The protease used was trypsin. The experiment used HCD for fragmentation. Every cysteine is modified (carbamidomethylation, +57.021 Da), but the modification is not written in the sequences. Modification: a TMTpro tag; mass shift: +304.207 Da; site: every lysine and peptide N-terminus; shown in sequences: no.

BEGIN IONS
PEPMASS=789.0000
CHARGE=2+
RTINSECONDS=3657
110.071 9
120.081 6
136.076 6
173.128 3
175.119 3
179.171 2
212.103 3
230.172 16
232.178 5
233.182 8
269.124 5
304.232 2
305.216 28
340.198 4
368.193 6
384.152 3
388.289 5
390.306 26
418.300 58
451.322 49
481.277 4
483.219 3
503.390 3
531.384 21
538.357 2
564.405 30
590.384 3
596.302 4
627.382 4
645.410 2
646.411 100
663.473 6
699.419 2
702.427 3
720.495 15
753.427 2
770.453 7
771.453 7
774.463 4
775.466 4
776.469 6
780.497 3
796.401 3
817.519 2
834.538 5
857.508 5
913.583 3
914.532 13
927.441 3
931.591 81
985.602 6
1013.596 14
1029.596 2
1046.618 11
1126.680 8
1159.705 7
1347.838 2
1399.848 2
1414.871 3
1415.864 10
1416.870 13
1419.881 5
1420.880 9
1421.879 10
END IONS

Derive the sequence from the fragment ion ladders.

With a charge of 2+, the precursor at m/z 789.0000 amounts to 1575.985 Da as a neutral molecule.

With water plus a proton (19.018) as the starting point, the y ladder from the C-terminus reads:
y1 451.322: +432.304 = K(+304.21)
y2 564.405: +113.083 = L/I
y3 663.473: +99.068 = V
y4 720.495: +57.022 = G
y5 834.538: +114.043 = N
y6 931.591: +97.053 = P
y7 1046.618: +115.027 = D
y8 1159.705: +113.087 = L/I
MH+ minus the last y ion: 417.29 = L/I with the terminal +304.21

Here is the b series, read from the N-terminus and starting from a proton (1.007):
b1 418.300: +417.293 = L/I with the terminal +304.21
b2 531.384: +113.084 = L/I
b3 646.411: +115.027 = D
b5 857.508: +211.097 = perhaps N + P (order unknown)
b6 914.532: +57.024 = G
b7 1013.596: +99.064 = V
b8 1126.680: +113.084 = L/I
Difference between MH+ less water and the last b ion: 432.30 = K(+304.21)

The spectrum is assigned to IIDPNGVIK, calculated mass 1575.985 Da. Note that the steps do not separate L from I.

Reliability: very strong
Marked peaks: {"internal PN": 212.103, "internal PNG": 269.124, "intact tag": 305.216, "internal PNGV": 368.193, "internal DPNG": 384.152, "a1": 390.306, "b1": 418.300, "y1": 451.322, "internal PNGVI": 481.277, "a2": 503.390, "b2": 531.384, "y2": 564.405, "b3": 646.411, "y3": 663.473, "y4": 720.495, "y5-NH3": 817.519, "y5": 834.538, "b5": 857.508, "b6": 914.532, "y6": 931.591, "a7": 985.602, "b7": 1013.596, "y7-NH3": 1029.596, "y7": 1046.618, "b8": 1126.680, "y8": 1159.705}